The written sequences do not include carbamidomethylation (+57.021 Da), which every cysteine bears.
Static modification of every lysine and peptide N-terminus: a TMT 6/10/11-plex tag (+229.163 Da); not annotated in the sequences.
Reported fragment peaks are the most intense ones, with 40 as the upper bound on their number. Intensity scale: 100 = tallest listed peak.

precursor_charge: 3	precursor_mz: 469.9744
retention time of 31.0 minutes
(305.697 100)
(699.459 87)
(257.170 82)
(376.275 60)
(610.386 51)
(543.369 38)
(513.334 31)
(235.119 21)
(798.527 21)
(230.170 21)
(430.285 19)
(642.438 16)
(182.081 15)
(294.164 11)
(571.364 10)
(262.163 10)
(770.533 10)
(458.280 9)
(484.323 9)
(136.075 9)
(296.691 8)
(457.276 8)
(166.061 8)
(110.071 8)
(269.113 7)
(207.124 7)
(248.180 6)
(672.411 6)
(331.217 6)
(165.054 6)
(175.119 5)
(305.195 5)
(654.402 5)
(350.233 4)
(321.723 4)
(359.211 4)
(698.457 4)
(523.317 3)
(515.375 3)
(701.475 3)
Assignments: 110.071 = imm. H | 207.124 = internal PH-CO | 230.170 = tag ion | 235.119 = internal PH | 257.170 = y2²⁺ | 305.697 = y3²⁺ | 331.217 = b1 | 376.275 = y1 | 430.285 = b2 | 513.334 = y2 | 515.375 = a3 | 543.369 = b3 | 610.386 = y3 | 642.438 = b4 | 699.459 = b5 | 770.533 = a6 | 798.527 = b6
What it could be:
1. TVLVGVPHK (99%)
Formula: C60[13C]8H116N14[15N]2O15
Calculated monoisotopic mass: 1406.9015 Da
Mass error: -0.1 ppm
Share of listed intensity explained: 78%
Backbone bonds with an ion: 8 of 8
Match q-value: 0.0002

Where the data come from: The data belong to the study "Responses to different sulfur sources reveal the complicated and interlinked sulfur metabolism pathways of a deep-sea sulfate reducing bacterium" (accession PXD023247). The sample was obtained from Oceanidesulfovibrio marinus. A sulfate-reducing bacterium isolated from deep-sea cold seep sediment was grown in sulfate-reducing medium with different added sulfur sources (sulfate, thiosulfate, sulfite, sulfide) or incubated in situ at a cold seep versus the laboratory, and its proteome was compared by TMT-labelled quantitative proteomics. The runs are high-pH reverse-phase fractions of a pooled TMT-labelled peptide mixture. Conditions of this sample: run type: fraction series; strain: CS1; material: cells. Enzyme: trypsin. The mass spectrometer used was Q Exactive Plus, with HCD as the fragmentation method.